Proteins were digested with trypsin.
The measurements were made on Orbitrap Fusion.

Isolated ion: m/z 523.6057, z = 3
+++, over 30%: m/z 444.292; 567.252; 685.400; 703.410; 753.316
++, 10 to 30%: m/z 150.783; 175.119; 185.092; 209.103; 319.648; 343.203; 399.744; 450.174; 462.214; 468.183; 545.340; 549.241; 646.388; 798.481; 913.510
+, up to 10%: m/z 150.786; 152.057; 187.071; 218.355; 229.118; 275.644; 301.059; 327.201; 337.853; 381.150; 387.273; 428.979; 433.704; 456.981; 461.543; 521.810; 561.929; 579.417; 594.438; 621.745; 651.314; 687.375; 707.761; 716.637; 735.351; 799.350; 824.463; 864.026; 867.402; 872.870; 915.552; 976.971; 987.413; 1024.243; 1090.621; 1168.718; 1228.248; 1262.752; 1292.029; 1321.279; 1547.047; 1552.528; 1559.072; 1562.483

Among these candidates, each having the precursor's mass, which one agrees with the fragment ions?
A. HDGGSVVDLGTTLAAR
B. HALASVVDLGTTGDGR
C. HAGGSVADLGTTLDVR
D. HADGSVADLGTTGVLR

D - HADGSVADLGTTGVLR.

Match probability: 99%
Fragment ions: 753.316 b8, 703.410 y7, 444.292 y4, 567.252 b6, 685.400 y7-H2O, 468.183 b5, 549.241 b6-H2O, 545.340 y5, 646.388 y6, 175.119 y1, 399.744 y8-H2O 2+, 343.203 y7-H2O 2+, 450.174 b5-H2O, 209.103 b2, 798.481 y8-H2O, 319.648 b7 2+, 913.510 y9-H2O, 462.214 b10 2+, 187.071 int. AD, 433.704 b9 2+, 387.273 y3, 229.118 int. DL, 381.150 b4